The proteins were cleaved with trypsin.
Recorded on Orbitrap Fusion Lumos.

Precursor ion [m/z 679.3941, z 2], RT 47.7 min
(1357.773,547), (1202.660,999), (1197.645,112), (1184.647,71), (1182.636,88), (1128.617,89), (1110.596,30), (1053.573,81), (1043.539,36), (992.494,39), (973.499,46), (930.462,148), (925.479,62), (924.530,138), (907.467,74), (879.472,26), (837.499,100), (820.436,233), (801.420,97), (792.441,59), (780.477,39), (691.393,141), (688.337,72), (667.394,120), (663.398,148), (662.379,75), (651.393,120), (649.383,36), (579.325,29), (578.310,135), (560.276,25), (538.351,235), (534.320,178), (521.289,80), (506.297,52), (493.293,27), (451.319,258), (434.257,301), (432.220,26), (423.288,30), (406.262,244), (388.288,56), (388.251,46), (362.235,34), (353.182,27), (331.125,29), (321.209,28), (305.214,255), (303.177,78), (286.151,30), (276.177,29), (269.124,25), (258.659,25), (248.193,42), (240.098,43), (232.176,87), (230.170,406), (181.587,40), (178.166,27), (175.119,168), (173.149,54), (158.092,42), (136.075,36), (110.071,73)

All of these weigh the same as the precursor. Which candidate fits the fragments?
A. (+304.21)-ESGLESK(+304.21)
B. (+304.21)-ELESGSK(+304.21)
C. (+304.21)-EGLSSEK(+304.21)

A: (+304.21)-ESGLESK(+304.21).

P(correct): 0.99
Fragment annotation: y1 451.319; y2 538.351; y3 667.394; y4 780.477; y5 837.499; y6 924.530; b1 434.257; b2 521.289; b3 578.310; b4 691.393; b5 820.436; b6 907.467; y3-H2O 649.383; a1 406.262; a2 493.293; a4 663.398; a5 792.441; a6 879.472; precursor 1357.773; whole tag 305.214